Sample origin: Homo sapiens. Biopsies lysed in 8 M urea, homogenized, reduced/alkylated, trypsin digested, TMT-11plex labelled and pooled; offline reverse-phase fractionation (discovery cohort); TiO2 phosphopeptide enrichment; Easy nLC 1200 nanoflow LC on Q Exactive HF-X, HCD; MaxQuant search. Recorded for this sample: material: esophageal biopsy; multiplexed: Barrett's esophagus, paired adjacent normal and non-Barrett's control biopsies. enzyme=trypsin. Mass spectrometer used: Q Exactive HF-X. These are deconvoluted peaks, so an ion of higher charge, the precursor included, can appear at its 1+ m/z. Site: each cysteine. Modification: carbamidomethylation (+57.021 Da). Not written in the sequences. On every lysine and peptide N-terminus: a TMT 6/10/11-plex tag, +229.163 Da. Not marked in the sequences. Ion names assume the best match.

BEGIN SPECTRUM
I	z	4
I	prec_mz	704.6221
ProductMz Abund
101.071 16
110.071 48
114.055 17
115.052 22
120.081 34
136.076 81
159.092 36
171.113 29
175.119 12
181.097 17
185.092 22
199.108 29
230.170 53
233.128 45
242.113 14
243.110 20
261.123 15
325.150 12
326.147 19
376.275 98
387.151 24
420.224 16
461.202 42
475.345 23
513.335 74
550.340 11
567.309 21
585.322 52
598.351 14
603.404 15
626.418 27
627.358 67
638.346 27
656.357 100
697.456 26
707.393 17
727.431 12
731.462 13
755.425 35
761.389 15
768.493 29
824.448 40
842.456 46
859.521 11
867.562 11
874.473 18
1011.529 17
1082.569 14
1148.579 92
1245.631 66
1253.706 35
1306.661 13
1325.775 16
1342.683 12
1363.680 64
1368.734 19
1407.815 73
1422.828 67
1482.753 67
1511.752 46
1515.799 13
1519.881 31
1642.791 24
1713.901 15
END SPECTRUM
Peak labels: 376.275 is y1, 513.335 is y2, 626.418 is y3, 697.456 is y4, 768.493 is y5, 867.562 is y6, 1253.706 is y10, 627.358 is y10++, 1368.734 is y11, 1515.799 is y12, 1713.901 is y14, 585.322 is b5, 656.357 is b6, 755.425 is b7, 842.456 is b8, 567.309 is b5-H2O, 638.346 is b6-H2O, 824.448 is b8-H2O, 1642.791 is b15-NH3, 727.431 is a7, 171.113 is internal AV, 181.097 is internal PT-H2O, 185.092 is internal SP, 199.108 is internal PT, 233.128 is internal PY-CO, 242.113 is internal PGS, 261.123 is internal PY, 387.151 is internal N(+0.98)PSS, 461.202 is internal PTFN(+0.98), 110.071 is imm. H, 120.081 is imm. F, 136.076 is imm. Y, 230.170 is tag ion
ID: GGPGSAVSPYPTFN(+0.98)PSSDVAALHK
ID confidence: firm, 98%
Modifications: deamidation on N14
Formula: C121[13C]8H197N29[15N]2O39
Mass error: -0.0 ppm
From protein: Annexin A1 (ANXA1, P04083)
Protein positions: 30-53
Order not shown by the fragments: G1-S5, P9-Y10, P11-T12, P15-D18